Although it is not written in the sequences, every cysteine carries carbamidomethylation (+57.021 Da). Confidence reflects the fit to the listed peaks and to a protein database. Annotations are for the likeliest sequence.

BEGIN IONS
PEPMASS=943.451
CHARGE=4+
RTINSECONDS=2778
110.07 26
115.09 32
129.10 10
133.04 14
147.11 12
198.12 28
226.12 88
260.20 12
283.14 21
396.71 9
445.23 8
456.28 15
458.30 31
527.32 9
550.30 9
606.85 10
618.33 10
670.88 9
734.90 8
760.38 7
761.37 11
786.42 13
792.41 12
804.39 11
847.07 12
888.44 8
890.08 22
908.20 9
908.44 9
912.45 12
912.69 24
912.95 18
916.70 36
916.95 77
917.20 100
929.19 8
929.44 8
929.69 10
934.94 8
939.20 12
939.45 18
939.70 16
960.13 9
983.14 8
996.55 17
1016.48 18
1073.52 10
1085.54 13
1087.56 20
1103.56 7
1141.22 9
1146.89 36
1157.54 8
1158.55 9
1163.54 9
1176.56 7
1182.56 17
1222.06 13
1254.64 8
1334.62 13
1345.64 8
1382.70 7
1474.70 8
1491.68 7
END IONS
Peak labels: no assignments
Peptide call: no reliable match

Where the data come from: Recorded for this sample: organism: Brassica napus; material: rapeseed protein isolate; extract: alkaline extraction, acid precipitation, soluble at pH 7.2, ultrafiltration 3 kDa. Digested with trypsin. Instrument used: Orbitrap Exploris 480. Fragmentation used: HCD.